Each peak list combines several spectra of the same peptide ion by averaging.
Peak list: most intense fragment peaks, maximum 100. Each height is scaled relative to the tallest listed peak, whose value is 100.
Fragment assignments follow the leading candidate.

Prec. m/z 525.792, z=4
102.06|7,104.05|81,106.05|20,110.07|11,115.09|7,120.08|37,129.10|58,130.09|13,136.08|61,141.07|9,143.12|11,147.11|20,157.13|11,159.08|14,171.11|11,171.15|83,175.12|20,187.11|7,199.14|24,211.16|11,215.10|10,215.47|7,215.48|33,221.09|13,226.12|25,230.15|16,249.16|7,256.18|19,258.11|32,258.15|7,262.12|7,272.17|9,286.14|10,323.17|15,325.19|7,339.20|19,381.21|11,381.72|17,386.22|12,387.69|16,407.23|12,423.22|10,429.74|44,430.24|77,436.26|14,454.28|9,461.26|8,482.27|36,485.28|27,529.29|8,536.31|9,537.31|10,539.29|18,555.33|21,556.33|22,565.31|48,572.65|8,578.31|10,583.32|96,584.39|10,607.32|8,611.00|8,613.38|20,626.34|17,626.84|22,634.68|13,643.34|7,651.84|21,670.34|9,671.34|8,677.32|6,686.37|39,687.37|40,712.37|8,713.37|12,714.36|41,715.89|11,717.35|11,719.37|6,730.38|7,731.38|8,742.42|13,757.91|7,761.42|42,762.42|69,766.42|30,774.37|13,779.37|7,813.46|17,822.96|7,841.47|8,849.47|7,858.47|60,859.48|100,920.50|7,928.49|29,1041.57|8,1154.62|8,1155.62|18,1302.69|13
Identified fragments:
175.12,y1 +R
272.17,y2 +P
386.22,y3 +N
485.28,y4 +V
613.38,y5 +K
742.42,y6 +E
813.46,y7 +A
407.23,y7^2
928.49,y8 +D
1041.57,y9 +I
1155.62,y10 +N
578.31,y10^2
1302.69,y11 +F
651.84,y11^2
715.89,y12^2 +K
766.42,y13^2 +T
822.96,y14^2 +I
858.47,y15^2 +A
572.65,y15^3
611.00,y16^3 +D
634.68,y17^3 +A
199.14,b2 +VV
539.29,b15^3
757.91,y13-NH3^2
849.47,b16-NH3^2
171.15,a2
258.11,ADA internal
286.14,VAD internal
102.06,immonium E
120.08,immonium F
ID: VVADAITKFNIDAEKVNPR - secure
Modified residues: none | Intensity explained: 28% | Bond coverage: 17 of 18 | Stretches of unproven order: none

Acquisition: Origin (species): Escherichia coli. These are HCD spectra.